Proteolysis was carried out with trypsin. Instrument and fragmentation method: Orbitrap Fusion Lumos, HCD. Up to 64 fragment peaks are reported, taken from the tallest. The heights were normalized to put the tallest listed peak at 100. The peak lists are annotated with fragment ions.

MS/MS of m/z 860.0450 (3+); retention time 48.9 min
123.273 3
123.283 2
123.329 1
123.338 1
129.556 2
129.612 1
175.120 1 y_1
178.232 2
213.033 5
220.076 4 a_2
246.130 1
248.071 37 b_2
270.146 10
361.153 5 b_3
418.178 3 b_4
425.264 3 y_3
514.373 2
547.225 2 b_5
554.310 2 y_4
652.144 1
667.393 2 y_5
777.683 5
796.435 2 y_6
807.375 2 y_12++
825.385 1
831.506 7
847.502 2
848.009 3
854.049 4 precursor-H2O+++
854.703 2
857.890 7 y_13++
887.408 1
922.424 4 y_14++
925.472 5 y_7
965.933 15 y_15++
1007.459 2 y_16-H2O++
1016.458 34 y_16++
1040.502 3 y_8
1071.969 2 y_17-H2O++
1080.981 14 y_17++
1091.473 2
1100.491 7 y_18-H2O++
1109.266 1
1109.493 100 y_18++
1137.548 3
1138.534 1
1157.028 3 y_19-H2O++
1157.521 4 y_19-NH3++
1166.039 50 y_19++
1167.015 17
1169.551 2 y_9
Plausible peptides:
#1 SC(cam)IGETSETRQC(cam)EDEELEHLR - 99%
Modifications: carbamidomethylation on C2 and carbamidomethylation on C12
Calculated mass: 2577.1071 Da
Mass error: +2.3 ppm
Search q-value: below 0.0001
Precursor neutral mass: 2577.113 Da